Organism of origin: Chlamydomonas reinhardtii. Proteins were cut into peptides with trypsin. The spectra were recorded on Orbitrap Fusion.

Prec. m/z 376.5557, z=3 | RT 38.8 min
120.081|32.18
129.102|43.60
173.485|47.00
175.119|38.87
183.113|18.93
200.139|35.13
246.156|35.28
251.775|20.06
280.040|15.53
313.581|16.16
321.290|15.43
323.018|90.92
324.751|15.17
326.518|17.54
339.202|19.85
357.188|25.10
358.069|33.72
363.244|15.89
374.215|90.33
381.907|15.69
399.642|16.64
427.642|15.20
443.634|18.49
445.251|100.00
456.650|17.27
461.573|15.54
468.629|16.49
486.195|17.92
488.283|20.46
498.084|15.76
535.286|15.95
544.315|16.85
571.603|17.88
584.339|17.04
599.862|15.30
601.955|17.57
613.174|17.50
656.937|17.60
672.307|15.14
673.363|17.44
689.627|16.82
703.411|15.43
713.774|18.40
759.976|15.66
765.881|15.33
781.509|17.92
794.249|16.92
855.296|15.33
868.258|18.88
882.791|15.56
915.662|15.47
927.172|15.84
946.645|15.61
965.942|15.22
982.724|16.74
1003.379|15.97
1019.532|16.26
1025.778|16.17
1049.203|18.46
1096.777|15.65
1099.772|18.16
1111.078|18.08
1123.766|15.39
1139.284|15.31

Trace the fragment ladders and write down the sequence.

The precursor has m/z 376.5557 and charge 3+, which gives a neutral mass of 1126.645 Da.

With water plus a proton (19.018) as the starting point, the y ladder from the C-terminus reads:
y1 175.119: +156.101 = R
y2 246.156: +71.037 = A
y3 374.215: +128.059 = Q
y4 445.251: +71.036 = A
y5 544.315: +99.064 = V
y6 673.363: +129.048 = E
Last y -> MH+ (whole peptide): 454.29 = a gap that this step does not resolve

So far the sequence reads [454.29]EVAQAR, with masses in place of the unread parts.

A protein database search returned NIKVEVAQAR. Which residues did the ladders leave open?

The gap of 454.29 is NIKV, calculated 454.290.
Peptide mass: 1126.646 Da (calculated).

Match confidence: 0.99
Fragment matches: 175.119 y1, 200.139 a2, 246.156 y2, 339.202 b3-NH3, 357.188 y3-NH3, 374.215 y3, 445.251 y4, 544.315 y5, 584.339 b5, 673.363 y6